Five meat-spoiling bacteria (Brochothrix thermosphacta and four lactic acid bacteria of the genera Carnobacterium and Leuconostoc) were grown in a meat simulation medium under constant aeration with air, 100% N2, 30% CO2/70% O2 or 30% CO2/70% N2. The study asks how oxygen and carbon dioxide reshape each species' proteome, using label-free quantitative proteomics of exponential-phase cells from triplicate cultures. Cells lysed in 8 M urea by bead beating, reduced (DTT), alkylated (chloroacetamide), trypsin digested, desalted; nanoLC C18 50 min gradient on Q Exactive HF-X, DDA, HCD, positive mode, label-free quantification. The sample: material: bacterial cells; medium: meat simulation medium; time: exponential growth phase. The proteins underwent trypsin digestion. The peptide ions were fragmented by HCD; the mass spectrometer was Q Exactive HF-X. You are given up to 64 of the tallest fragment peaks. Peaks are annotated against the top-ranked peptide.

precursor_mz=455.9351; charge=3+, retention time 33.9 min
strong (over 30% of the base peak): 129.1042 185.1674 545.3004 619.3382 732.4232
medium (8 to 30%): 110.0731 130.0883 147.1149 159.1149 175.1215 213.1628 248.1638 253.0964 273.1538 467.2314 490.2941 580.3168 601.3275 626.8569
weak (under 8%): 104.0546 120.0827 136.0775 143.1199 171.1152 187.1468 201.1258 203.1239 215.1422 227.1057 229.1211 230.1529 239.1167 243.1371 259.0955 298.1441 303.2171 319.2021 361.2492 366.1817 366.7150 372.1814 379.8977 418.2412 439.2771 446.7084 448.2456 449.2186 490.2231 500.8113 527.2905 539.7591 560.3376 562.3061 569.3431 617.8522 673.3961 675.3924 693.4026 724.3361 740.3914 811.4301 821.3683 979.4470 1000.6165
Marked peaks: 110.0731: Imm-H; 129.1042: y1-H2O; 130.0883: y1-NH3; 147.1149: y1; 201.1258: a2; 229.1211: b2; 230.1529: y2-H2O; 248.1638: y2; 273.1538: y5++; 298.1441: PEA internal; 319.2021: y3; 366.1817: b3; 379.8977: y10+++; 418.2412: y11+++; 448.2456: y4; 449.2186: b4-H2O; 467.2314: b4; 500.8113: y9++; 527.2905: y5-H2O; 545.3004: y5; 560.3376: y10-H2O++; 562.3061: b5-H2O; 569.3431: y10++; 580.3168: b5; 617.8522: y11-H2O++; 626.8569: y11++; 673.3961: y6; 675.3924: b6-H2O; 693.4026: b6; 1000.6165: y9
Possible sequences:
* IDHTLLKPEATK (0.99)
Chemical formula: C61H104N16O19 | Monoisotopic mass: 1364.7664 Da | Error: +12.5 ppm | Source protein: Deoxyribose-phosphate aldolase (deoC, A0AAW8RDN6) | Cleavage: one end was not made by the enzyme